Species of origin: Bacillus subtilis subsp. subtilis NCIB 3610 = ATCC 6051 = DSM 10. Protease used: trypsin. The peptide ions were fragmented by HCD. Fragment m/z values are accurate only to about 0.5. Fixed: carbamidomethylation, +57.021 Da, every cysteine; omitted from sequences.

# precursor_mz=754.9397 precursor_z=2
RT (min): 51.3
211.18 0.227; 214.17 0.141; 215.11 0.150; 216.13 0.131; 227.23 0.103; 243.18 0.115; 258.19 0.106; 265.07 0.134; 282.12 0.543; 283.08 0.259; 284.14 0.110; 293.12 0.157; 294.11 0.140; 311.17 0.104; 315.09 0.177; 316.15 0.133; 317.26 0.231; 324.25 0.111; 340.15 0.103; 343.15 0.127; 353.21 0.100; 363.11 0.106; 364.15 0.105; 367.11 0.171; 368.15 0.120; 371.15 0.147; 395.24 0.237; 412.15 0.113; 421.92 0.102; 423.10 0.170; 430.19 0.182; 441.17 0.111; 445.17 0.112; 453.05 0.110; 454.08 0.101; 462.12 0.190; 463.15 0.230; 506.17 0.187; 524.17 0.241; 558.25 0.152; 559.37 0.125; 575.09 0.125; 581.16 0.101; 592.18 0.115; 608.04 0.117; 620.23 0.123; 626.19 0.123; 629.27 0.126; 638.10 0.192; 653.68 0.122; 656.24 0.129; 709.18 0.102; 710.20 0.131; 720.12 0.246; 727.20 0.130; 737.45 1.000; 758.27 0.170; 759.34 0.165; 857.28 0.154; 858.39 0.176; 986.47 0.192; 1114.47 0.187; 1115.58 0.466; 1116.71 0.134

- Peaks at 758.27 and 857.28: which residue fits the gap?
  The gap equals 99.01 and corresponds to valine (V), which has a residue mass of 99.07.

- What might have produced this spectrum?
    APLIEQVEAGAIGLK - 0.99

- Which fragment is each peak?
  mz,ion
317.26,y3+
430.19,y4+
558.25,y6+
629.27,y7+
315.09,y7++
758.27,y8+
857.28,y9+
1114.47,y11+
282.12,b3+
395.24,b4+
524.17,b5+
412.15,y4-H2O+
506.17,b5-H2O+
367.11,a4+

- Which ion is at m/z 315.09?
  m/z 315.09 is assigned as y7++, that is, the last 7 residues (AGAIGLK), charge 2+.

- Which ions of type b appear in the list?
  b3, b4 and b5.

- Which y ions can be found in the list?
  y3, y4, y6, y7, y8, y9 and y11.